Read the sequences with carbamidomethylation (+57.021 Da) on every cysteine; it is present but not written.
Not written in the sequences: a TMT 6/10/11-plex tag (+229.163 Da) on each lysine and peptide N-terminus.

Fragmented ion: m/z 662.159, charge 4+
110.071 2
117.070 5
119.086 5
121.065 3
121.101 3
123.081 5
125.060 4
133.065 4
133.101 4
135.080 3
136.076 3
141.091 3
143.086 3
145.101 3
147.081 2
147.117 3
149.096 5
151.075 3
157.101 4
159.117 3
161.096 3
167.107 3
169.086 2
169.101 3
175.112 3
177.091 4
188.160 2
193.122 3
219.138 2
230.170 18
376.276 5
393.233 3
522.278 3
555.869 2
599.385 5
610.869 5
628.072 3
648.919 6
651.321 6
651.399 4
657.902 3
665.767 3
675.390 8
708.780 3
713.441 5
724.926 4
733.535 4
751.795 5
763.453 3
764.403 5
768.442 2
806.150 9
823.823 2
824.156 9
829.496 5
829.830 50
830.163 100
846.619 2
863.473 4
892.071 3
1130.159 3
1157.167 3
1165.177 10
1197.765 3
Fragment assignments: 376.276: y1 | 733.535: y2 | 846.619: y3 | 555.869: y5^2 | 1197.765: y6 | 599.385: y6^2 | 648.919: y7^2 | 713.441: y8^2 | 892.071: y9^2 | 628.072: y10^3 | 665.767: y11^3 | 708.780: y12^3 | 751.795: y13^3 | 393.233: b1 | 522.278: b2 | 651.321: b3 | 764.403: b4 | 863.473: b5 | 610.869: b6^2 | 675.390: b7^2 | 724.926: b8^2 | 768.442: b9^2 | 657.902: parent-NH3^4 | 136.076: Imm-Y | 230.170: cleaved tag
What it could be:
- YEEIVKEVSTYIKK (0.99)
Elemental formula: C112[13C]16H209N21[15N]4O33 | Calculated mass: 2644.5863 Da | Share of listed intensity explained: 28% | Backbone bonds with an ion: 12 of 13 | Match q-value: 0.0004 | From protein: Elongation factor 1-alpha 1 (Eef1a1, P10126) | Position in protein: 167-180 | Stretches of unproven order: T10-Y11

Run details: Sample from Mus musculus. The sample: strain: C57BL/6N; material: small intestine; extract: glycopeptide enriched (ZIC-HILIC); sex: 5 male and 5 female mice plus pooled reference in one TMT set. Peptides were generated by digestion with trypsin. Recorded with HCD fragmentation (instrument: Orbitrap Exploris 240).